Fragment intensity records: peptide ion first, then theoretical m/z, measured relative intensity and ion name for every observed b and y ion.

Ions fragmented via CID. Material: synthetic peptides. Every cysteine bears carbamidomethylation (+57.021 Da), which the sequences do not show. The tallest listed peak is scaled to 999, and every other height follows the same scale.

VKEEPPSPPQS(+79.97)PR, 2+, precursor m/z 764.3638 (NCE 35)
228.171 30 b2
272.172 220 y2
340.684 30 b6++
357.213 60 b3
381.171 20 y6++
439.170 30 y3
473.213 120 y8++
481.253 20 b9++
486.256 360 b4
521.740 170 y9++
567.229 20 y4
583.309 70 b5
586.261 10 y10++
628.782 20 b11++
650.782 30 y11++
664.281 200 y5
677.308 20 b12++
680.361 240 b6
767.393 20 b7
848.366 130 y7
864.446 10 b8
945.419 200 y8
1042.472 999 y9
1089.557 10 b10
1171.514 10 y10
1256.556 70 b11
1300.557 30 y11

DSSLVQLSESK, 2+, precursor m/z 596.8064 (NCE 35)
203.066 32 b2
234.145 113 y2
282.155 32 y5++
290.098 64 b3
363.187 306 y3
403.182 242 b4
450.219 564 y4
452.261 32 y8++
495.777 532 y9++
502.251 548 b5
539.293 113 y10++
563.304 354 y5
630.309 145 b6
691.362 999 y6
743.393 370 b7
790.430 919 y7
830.425 322 b8
903.515 193 y8
959.468 145 b9
990.547 210 y9
1046.500 81 b10

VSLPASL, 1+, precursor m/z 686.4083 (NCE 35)
219.134 20 y2
387.224 999 y4
468.282 100 b5
500.308 160 y5
555.314 180 b6

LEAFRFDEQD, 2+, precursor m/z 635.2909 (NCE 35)
243.134 141 b2
262.103 91 y2
314.171 40 b3
382.708 20 b6++
391.146 30 y3
405.175 30 y6++
440.222 40 b7++
461.239 40 b4
478.709 20 y7++
504.743 101 b8++
506.173 71 y4
514.228 61 y8++
568.772 999 b9++
578.749 81 y9++
617.341 757 b5
653.241 40 y5
764.409 91 b6
809.342 91 y6
879.436 232 b7
956.411 91 y7
1008.479 202 b8
1027.448 383 y8
1136.537 20 b9
1156.491 10 y9